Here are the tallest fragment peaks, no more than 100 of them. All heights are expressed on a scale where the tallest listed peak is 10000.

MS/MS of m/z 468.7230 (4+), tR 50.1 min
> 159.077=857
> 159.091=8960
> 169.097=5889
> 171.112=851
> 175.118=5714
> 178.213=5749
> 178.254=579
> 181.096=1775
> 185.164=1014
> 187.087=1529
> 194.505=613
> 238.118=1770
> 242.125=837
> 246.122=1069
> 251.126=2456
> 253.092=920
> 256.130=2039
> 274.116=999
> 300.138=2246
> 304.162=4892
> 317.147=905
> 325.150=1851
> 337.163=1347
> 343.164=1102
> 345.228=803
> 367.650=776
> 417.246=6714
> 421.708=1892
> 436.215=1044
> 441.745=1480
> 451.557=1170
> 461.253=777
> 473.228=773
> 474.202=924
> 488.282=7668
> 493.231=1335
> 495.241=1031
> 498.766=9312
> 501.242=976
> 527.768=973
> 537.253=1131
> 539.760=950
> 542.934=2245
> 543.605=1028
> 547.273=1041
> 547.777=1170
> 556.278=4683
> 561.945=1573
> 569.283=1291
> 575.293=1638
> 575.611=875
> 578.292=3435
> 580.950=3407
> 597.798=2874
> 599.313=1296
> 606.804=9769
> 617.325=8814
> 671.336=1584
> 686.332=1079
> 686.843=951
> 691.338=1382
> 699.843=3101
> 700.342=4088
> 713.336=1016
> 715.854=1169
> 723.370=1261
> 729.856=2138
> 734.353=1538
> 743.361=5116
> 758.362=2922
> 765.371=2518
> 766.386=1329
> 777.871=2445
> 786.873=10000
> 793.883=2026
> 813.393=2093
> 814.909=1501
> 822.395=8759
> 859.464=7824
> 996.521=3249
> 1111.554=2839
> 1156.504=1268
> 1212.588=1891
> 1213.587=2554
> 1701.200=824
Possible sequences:
1. MPASSWTDHK(gg)EALER - 99%
PTMs: a diglycine remnant of ubiquitin on K10
Formula: C79H122N24O27S
Monoisotopic mass: 1870.8632 Da
Mass error: -0.2 ppm
Intensity explained: 67%
Cleavages seen: 14 of 14
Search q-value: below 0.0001
Organism: Homo sapiens
Observed mass: 1870.863 Da
Annotation: 786.873 [y12^2] | 606.804 [y9^2] | 498.766 [y7^2] | 159.091 [immonium W] | 617.325 [y5] | 822.395 [y13^2] | 859.464 [y6] | 488.282 [y4] | 417.246 [y3] | 169.097 [internal PA] | 175.118 [y1] | 743.361 [y11^2] | 304.162 [y2] | 556.278 [y8^2] | 700.342 [y10^2 M+1] | 580.950 [y14^3] | 996.521 [y7] | 699.843 [y10^2] | 597.798 [y9-18^2] | 1111.554 [y8] | 1213.587 [y9 M+1] | 777.871 [y12-18^2] | 300.138 [b3] | 813.393 [y13-18^2] | 256.130 [internal PAS] | 1212.588 [y9] | 238.118 [internal PAS-18] | 734.353 [y11-18^2] | 599.313 [y5-18] | 547.777 [y8-18^2 M+1] | 343.164 [internal PASS] | 547.273 [y8-18^2] | 474.202 [b5] | 253.092 [internal DH] | 159.077 [internal AS]

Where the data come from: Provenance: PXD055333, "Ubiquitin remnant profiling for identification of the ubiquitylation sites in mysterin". Derived from Homo sapiens. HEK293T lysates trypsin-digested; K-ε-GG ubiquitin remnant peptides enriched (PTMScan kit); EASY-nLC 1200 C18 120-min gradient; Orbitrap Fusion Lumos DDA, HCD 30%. Sample conditions: strain: HEK293T; material: cells; genotype: mysterin RING finger mutant (H4014N) overexpression; extract: K-ε-GG ubiquitin remnant peptide enrichment. The protein sample was treated with trypsin for digestion. Acquisition: HCD on Orbitrap Fusion Lumos.